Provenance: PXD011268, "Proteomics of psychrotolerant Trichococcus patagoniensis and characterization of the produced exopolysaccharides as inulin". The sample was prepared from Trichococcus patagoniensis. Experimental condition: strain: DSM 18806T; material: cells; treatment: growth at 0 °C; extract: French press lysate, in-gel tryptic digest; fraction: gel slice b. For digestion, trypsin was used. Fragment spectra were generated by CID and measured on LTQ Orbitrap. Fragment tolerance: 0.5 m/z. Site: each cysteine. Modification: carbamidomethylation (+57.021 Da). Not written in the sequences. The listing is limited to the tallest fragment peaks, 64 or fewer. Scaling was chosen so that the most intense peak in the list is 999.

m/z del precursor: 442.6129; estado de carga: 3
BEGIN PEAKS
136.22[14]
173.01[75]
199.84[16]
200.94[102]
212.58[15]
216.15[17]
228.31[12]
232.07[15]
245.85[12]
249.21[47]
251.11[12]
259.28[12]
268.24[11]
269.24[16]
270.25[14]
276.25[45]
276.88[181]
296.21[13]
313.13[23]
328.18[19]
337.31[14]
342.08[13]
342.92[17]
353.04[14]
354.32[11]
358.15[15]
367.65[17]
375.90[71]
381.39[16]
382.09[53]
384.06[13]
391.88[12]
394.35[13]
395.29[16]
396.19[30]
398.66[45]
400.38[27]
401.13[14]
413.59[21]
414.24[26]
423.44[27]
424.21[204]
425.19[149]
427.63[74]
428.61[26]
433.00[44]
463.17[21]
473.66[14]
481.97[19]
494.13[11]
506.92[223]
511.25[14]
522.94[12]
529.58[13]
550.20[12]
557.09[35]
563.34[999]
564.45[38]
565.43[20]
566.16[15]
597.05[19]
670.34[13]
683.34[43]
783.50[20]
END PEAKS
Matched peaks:
m/z 683.34: y(6)
m/z 398.66: y(7)++
m/z 463.17: y(8)++
m/z 506.92: y(9)++
m/z 563.34: y(10)++
m/z 200.94: b(2)
m/z 173.01: a(2)
Proposed peptide: SIISEIPLLKGR
Conf.: very high
Modified residues: none; Calculated monoisotopic mass: 1324.8078 Da; Protein match: ATP-binding cassette subfamily F protein 3 (C8U37_1329, A0A2T5I8A9); Residues: 375-386; Organism: Trichococcus patagoniensis